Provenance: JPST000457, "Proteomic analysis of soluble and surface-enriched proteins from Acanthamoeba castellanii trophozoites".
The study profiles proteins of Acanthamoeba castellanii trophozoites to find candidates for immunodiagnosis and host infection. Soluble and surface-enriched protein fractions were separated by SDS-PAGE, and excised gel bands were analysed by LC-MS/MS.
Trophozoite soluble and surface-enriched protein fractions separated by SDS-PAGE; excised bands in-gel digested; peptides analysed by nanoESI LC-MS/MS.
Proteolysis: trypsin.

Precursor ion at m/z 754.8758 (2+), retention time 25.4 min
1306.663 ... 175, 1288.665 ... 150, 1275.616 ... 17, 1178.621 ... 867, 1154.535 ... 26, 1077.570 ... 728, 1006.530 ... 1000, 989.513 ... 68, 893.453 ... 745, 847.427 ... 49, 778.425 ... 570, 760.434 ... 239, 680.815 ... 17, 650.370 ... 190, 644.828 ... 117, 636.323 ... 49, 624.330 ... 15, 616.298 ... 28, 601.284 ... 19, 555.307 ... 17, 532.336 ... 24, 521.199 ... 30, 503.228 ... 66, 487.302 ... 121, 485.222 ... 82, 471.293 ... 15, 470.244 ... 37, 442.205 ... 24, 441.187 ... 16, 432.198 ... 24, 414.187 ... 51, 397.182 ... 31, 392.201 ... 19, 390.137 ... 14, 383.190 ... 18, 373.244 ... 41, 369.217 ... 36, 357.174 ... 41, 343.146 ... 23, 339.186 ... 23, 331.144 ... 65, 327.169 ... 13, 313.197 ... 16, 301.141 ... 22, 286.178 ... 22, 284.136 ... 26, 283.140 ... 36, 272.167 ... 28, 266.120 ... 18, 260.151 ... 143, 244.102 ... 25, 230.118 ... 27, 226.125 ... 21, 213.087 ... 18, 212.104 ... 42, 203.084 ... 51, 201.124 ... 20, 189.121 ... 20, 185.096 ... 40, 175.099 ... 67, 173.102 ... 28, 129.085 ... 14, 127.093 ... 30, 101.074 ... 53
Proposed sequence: no peptide assigned